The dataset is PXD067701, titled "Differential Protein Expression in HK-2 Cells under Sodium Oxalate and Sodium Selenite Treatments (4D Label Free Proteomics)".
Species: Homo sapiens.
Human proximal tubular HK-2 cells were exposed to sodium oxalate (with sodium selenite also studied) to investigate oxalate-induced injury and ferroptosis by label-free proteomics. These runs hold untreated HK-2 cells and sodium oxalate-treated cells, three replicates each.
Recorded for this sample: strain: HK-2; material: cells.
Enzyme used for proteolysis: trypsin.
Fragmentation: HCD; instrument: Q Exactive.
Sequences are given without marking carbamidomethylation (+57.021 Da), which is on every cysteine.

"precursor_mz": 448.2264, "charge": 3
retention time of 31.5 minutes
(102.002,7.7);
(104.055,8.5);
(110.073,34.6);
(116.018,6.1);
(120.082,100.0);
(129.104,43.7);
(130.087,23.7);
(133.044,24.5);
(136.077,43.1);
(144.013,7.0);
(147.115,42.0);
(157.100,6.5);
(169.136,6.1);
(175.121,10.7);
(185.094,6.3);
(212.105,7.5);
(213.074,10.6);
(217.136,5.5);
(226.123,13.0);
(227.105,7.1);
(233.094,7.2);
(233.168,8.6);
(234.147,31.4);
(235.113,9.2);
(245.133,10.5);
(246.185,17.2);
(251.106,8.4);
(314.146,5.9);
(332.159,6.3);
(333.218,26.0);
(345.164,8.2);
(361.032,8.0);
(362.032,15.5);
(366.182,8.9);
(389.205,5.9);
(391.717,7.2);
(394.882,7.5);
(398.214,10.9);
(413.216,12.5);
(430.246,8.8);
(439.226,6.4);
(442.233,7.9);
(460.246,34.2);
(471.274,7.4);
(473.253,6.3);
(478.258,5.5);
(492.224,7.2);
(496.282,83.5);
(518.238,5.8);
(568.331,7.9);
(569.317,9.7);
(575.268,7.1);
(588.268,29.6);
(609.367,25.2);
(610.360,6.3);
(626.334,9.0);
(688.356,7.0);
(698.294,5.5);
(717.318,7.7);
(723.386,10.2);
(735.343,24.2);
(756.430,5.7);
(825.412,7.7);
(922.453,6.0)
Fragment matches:
147.115 y1 +K
234.147 y2 +S
460.246 y4 +PE
575.268 y5 +D
688.356 y6 +I
825.412 y7 +H
413.216 y7++
394.882 y10+++ +PFL
518.238 b4
129.104 y1-H2O
130.087 y1-NH3
442.233 y4-H2O
133.044 a1
366.182 HID internal
723.386 PFLHID internal
110.073 immonium H
120.082 immonium F
Peptide: CPFLHIDPESK
Confidence in the match: very strong, 99%
Intensity explained: 42%
Bond coverage: 7 of 10
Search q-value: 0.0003
Species: Homo sapiens
Precursor neutral mass: 1341.657 Da
Cleavage: one end was not made by the enzyme